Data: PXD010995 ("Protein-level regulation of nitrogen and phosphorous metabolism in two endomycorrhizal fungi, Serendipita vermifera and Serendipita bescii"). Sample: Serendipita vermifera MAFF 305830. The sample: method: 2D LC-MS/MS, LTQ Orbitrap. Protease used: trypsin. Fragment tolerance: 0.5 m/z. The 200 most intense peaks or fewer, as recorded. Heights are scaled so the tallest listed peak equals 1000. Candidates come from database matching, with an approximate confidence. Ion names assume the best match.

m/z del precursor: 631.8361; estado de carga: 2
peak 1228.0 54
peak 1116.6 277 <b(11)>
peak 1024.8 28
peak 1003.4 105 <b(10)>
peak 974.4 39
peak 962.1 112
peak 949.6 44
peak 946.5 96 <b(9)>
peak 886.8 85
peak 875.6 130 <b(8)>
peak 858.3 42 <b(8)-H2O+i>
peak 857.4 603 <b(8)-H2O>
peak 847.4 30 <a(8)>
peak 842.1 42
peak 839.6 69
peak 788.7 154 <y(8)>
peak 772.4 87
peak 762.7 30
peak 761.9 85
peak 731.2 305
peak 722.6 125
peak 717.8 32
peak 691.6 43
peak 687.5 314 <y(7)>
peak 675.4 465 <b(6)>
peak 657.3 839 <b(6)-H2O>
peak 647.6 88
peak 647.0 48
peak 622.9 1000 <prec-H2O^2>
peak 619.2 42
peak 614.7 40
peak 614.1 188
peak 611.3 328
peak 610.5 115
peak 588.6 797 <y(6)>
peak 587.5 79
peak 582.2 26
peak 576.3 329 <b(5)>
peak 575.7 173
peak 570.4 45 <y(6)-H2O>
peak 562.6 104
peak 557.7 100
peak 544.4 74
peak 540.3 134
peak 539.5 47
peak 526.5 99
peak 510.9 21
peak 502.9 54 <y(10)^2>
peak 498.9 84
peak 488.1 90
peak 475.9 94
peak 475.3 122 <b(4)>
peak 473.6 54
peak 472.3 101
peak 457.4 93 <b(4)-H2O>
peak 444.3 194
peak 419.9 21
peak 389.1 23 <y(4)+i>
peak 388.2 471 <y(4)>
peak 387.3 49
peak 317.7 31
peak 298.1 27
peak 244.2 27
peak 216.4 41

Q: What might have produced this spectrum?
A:
- [-17.0265]-QFTDTVSIAGLK | 99%